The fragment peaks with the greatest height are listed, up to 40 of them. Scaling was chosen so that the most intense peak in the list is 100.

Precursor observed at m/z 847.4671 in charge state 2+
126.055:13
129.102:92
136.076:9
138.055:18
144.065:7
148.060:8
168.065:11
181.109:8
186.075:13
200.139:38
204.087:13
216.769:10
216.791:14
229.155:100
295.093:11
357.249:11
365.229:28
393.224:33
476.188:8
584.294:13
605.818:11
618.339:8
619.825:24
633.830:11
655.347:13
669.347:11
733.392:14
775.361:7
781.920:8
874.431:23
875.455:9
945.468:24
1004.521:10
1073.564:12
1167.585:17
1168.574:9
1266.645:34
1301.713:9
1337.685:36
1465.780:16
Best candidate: IAAHPQKEEYVAKPL, 99%
Modifications: none | Elemental formula: C78H124N20O22 | Calculated mass: 1692.9199 Da | Mass error: -0.2 ppm | Explained intensity: 54% | Bond coverage: 8 of 14 | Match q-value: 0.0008 | Organism: Hermetia illucens
Labelled peaks: 229.155 = y2, 357.249 = y3, 1301.713 = y11, 393.224 = b4, 618.339 = b6, 1004.521 = b9, 1167.585 = b10, 584.294 = b10 2+, 1266.645 = b11, 633.830 = b11 2+, 1337.685 = b12, 669.347 = b12 2+, 1465.780 = b13, 733.392 = b13 2+, 781.920 = b14 2+, 365.229 = a4, 200.139 = int AK, 775.361 = int PQKEEY, 136.076 = imm(Y)

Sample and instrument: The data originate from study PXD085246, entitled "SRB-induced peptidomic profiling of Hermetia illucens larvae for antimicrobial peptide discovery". The sample under study is from Hermetia illucens. Sample conditions: material: whole larvae; time: fifth-instar larvae, 24 h after challenge; treatment: untreated control; extract: 8 M urea lysate, ultrafiltration filtrate (peptides). No protease was added before measurement. MS instrument: Q Exactive HF-X | fragmentation: HCD.